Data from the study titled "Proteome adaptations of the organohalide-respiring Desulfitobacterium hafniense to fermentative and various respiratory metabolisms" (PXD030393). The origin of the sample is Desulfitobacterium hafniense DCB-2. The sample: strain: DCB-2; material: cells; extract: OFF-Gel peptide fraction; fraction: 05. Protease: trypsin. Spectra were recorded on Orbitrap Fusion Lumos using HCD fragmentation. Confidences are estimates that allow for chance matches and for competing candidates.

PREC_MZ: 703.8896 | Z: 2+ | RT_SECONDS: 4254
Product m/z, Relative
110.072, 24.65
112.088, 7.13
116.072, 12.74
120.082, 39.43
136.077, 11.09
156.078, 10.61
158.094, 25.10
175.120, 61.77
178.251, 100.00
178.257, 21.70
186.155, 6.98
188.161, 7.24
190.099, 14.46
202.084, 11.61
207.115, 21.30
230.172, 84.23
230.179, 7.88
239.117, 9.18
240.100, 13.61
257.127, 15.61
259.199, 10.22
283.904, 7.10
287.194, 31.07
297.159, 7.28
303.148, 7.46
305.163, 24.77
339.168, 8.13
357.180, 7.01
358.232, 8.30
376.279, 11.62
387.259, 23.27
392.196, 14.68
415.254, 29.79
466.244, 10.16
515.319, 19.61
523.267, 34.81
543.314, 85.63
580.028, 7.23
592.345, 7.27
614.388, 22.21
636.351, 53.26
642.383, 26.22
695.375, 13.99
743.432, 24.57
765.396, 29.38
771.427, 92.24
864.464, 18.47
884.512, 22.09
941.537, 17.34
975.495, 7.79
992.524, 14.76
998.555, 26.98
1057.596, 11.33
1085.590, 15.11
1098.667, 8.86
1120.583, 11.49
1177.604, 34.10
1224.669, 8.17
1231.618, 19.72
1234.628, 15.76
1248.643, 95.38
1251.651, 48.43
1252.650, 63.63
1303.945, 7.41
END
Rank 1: [TMT6plex]-GQQVEIGGSFR - high
Mods: a TMT 6/10/11-plex tag on the N-terminus | Matched intensity: 61% | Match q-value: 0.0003 | Protein match: L-seryl-tRNA(Sec) selenium transferase (selA, B8FUK2) | Precursor neutral mass: 1405.765 Da | Residues whose order the peaks leave open: none
Peaks accounted for: 112.088 -> imm. R-NH3; 120.082 -> imm. F; 158.094 -> y1-NH3; 175.120 -> y1; 202.084 -> internal-GGS; 230.172 -> intact tag; 257.127 -> internal-QQ; 259.199 -> a1; 287.194 -> b1; 305.163 -> y2-NH3; 339.168 -> internal-QVE-H2O; 357.180 -> internal-QVE; 387.259 -> a2; 392.196 -> y3-NH3; 415.254 -> b2; 466.244 -> y4; 515.319 -> a3; 523.267 -> y5; 543.314 -> b3; 614.388 -> a4; 636.351 -> y6; 642.383 -> b4; 695.375 -> parent-NH3(2+); 743.432 -> a5; 765.396 -> y7; 771.427 -> b5; 864.464 -> y8; 884.512 -> b6; 941.537 -> b7; 975.495 -> y9-NH3; 992.524 -> y9; 998.555 -> b8; 1057.596 -> a9; 1085.590 -> b9; 1120.583 -> y10